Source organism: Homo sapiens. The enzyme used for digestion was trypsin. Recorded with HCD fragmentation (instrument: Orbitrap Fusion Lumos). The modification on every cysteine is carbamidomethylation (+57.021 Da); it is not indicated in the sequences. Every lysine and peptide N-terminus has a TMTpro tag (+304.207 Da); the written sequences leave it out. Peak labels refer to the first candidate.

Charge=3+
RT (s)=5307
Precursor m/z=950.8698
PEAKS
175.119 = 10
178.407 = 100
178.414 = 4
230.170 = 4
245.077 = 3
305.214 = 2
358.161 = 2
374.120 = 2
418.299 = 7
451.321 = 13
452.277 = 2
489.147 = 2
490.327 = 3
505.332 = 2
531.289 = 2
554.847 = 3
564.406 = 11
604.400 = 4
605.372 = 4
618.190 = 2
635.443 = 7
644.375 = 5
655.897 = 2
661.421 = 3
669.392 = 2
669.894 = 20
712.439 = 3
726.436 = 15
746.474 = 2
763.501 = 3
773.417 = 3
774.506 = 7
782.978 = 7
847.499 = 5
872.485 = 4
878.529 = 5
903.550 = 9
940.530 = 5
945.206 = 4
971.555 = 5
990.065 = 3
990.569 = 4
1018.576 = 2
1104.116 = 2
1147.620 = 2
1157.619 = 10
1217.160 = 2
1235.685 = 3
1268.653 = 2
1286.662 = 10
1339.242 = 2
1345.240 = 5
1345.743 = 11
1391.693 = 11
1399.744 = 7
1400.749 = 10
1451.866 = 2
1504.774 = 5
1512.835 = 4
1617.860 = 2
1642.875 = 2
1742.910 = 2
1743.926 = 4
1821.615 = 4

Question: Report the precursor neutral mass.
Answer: The value is 2849.588 Da, the product of (m/z − 1.00728) and 3.

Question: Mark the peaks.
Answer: {"175.119": "y1", "305.214": "tag ion", "418.299": "b1", "490.327": "b3++", "531.289": "y4", "554.847": "b4++", "605.372": "b5++", "644.375": "y5", "669.894": "b6++", "726.436": "b7++", "773.417": "y6", "782.978": "b8++", "847.499": "b9++", "872.485": "y7", "940.530": "b11++", "971.555": "y8", "990.065": "b12++", "990.569": "b12++ M+1", "1104.116": "b14++", "1157.619": "y10", "1217.160": "y18++", "1268.653": "y11-H2O", "1286.662": "y11", "1399.744": "y12", "1400.749": "y12 M+1", "1451.866": "b7", "1512.835": "y13", "1742.910": "y15"}

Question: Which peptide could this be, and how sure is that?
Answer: {"IKEETEIIEGEVVEIQIDR": 0.99}

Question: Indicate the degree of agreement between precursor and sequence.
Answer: Calc. m/z 950.8700, error -0.3 ppm.

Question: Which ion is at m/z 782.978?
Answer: The ion b8++ accounts for m/z 782.978: the first 8 residues (IKEETEII), charge 2+.